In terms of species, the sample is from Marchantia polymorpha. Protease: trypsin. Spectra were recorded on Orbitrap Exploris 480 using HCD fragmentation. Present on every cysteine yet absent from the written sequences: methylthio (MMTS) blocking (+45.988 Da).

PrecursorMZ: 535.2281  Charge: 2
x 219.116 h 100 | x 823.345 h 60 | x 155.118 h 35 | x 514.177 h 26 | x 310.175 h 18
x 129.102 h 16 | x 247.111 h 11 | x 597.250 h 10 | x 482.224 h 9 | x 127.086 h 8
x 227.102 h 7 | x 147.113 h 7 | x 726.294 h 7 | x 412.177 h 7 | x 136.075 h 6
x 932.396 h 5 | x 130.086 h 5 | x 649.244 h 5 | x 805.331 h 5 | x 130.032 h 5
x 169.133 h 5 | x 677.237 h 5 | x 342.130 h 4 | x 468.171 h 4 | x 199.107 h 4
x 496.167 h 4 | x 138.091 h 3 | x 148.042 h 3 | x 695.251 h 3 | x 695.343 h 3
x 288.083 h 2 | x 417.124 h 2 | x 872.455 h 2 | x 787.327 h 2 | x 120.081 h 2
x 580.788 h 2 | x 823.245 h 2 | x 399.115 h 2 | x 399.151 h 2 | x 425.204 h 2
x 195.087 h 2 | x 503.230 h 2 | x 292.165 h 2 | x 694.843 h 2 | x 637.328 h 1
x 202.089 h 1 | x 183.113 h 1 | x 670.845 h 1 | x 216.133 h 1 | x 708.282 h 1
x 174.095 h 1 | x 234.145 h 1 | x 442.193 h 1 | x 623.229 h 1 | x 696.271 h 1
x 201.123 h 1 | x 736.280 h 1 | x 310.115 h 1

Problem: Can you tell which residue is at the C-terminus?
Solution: Lysine, symbol K.

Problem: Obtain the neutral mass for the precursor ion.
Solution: 1068.442 Da = 2 × (m/z − 1.00728).

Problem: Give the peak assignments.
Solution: y1 147.11; y2 310.18; y3 425.20; y4 482.22; y5 597.25; y6 726.29; y7 823.35; y7++ 412.18; b2 247.11; y1-H2O 129.10; y1-NH3 130.09; y2-H2O 292.17; y6-H2O 708.28; y7-H2O 805.33; b2-CH4SO 183.11; a2 219.12; precursor-CH4SO++ 503.23; int(PE-CO) 199.11; int(PE) 227.10; int(DGD) 288.08; int(PED) 342.13; int(PEDG) 399.15; int(EDGD) 417.12; int(PEDGD) 514.18; int(PEDGDY) 677.24; immonium Y 136.08

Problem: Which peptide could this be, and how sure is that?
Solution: M[Oxidation]VPEDGDYK - secure, 99%

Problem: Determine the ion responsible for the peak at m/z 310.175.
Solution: For m/z 310.175, the assignment is y2: the last 2 residues (YK), charge 1+.